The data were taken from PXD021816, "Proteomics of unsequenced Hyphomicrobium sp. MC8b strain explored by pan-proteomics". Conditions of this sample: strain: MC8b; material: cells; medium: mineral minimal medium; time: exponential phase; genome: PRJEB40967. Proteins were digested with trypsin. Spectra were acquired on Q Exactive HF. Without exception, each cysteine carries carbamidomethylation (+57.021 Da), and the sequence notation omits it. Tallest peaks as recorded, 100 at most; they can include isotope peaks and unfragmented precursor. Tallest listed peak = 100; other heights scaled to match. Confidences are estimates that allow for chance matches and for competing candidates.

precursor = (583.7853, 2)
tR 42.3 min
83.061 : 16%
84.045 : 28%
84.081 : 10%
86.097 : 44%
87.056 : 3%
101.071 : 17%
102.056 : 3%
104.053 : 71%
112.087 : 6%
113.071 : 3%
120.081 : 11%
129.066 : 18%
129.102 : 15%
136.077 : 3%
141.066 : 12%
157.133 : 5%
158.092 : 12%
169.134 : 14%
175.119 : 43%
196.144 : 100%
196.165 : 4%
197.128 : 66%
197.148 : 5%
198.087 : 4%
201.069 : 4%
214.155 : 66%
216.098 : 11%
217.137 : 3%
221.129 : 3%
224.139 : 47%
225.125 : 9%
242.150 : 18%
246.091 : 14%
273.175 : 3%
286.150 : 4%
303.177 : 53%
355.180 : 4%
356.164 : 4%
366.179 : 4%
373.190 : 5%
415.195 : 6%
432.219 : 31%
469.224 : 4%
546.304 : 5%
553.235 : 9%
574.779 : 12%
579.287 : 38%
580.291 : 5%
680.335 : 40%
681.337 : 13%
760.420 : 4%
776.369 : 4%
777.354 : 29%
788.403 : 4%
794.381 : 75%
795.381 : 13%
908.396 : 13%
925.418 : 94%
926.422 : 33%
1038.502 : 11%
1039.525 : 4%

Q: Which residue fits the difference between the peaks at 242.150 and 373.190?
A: A residue mass of 131.040, that of methionine (M), matches the observed gap of 131.040.

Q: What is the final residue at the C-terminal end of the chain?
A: That is arginine (R).

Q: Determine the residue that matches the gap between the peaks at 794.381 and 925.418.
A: The residue mass of methionine (M) is 131.040, which matches the gap of 131.037.

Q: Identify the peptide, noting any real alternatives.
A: QLMNTFEGAR
How sure: 99%

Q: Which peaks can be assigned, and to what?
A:
- y8, 925.418
- y7, 794.381
- imm. M, 104.053
- a2, 214.155
- y3, 303.177
- b2-H2O, 224.139
- imm. L/I, 86.097
- y1, 175.119
- y6, 680.335
- y5, 579.287
- y8 isotope, 926.422
- y4, 432.219
- y7-NH3, 777.354
- imm. E-H2O, 84.045
- b2, 242.150
- internal-GA, 129.066
- a1, 101.071
- internal-MN, 246.091
- y6 isotope, 681.337
- y7 isotope, 795.381
- y8-NH3, 908.396
- y1-NH3, 158.092
- p-H2O 2+, 574.779
- imm. F, 120.081
- internal-NT, 216.098
- y9, 1038.502
- b2-NH3, 225.125
- imm. R-NH3, 112.087
- y4-NH3, 415.195
- b3, 373.190
- y5 isotope, 580.291
- y7-H2O, 776.369
- b3-H2O, 355.180
- b3-NH3, 356.164
- internal-NT-H2O, 198.087
- y3-NH3, 286.150
- b4-H2O, 469.224
- imm. E, 102.056
- imm. N, 87.056

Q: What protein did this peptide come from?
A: Acyl-CoA dehydrogenase domain-containing protein (HYPDE_23628, N0B796, Hyphomicrobium denitrificans), residues 411 to 420.

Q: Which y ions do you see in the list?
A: y1, y3, y4, y5, y6, y7, y8 and y9.